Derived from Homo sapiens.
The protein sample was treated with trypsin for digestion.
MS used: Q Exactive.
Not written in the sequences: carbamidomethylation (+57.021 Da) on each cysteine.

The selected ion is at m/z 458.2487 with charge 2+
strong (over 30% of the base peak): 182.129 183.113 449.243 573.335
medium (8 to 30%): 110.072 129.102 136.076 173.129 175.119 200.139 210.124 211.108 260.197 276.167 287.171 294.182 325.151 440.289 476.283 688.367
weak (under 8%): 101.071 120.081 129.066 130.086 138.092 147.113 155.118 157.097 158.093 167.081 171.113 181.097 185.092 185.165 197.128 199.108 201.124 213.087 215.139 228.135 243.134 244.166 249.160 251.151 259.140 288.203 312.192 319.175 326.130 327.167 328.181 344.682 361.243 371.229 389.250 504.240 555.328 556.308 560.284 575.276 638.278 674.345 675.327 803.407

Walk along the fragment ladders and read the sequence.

Precursor record: m/z 458.2487 | charge 2+ | neutral mass 914.483 Da.

y fragments, read from the C-terminus, starting with one water and one proton (19.018):
y1 175.119: +156.101 = R
y2 276.167: +101.048 = T
y3 389.250: +113.083 = L/I
y4 476.283: +87.033 = S
y5 573.335: +97.052 = P
y6 688.367: +115.032 = D
Mass difference, last y ion to MH+: 227.12 = perhaps A + R, or L/I + N, or Q + V (order unknown)

Together the steps give (227.12 Da)DPSLTR, with each open stretch written as its mass. L is written for L/I.

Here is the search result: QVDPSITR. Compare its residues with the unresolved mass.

QV weighs 227.127, for the gap of 227.12.
Calculated mass 914.482 Da; observed 914.483 Da.

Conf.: 0.99
Ions assigned: {"y1": 175.119, "y2": 276.167, "y3": 389.250, "y4": 476.283, "y5": 573.335, "y5++": 287.171, "y6": 688.367, "y6++": 344.682, "b2": 228.135, "y1-NH3": 158.093, "y2-NH3": 259.140, "y5-H2O": 555.328, "y5-NH3": 556.308, "b2-H2O": 210.124, "b2-NH3": 211.108, "b3-H2O": 325.151, "a1": 101.071, "a2": 200.139, "precursor-H2O++": 449.243, "internal PS-CO": 157.097, "internal PS-H2O": 167.081, "internal SI-CO": 173.129, "internal SI-H2O": 183.113, "internal PS": 185.092, "internal IT-H2O": 197.128, "internal SI": 201.124, "internal DP": 213.087, "internal IT": 215.139}